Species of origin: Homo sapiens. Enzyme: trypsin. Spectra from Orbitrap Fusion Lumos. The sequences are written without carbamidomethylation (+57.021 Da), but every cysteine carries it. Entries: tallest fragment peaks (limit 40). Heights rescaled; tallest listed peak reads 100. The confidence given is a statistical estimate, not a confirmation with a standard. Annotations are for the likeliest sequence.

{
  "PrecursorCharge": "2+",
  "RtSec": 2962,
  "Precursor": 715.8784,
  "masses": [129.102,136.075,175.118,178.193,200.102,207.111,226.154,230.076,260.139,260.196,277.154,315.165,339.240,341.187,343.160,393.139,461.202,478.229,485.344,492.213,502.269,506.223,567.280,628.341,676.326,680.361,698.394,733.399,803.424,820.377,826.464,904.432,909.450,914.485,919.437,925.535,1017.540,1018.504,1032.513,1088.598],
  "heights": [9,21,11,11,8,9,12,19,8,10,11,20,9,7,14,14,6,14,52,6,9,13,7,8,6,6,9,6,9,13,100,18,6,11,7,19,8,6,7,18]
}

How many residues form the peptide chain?
Residue count: 13.

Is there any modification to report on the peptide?
No, nothing to report.

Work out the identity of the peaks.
{"826.46": "y7+", "485.34": "y4+", "136.08": "imm Y", "315.17": "a4+", "230.08": "b3+", "925.54": "y8+", "1088.60": "y9+", "343.16": "b4+", "478.23": "a5+", "506.22": "b5+", "226.15": "int PK", "277.15": "int IY", "260.20": "y2+", "129.10": "y1-H2O+", "339.24": "int PKL", "680.36": "int PEDPKL"}

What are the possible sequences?
#1 GGDIYVPEDPKLK: 99%

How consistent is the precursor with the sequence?
Taking 715.8799 as the calculated m/z, the error equals -2.1 ppm.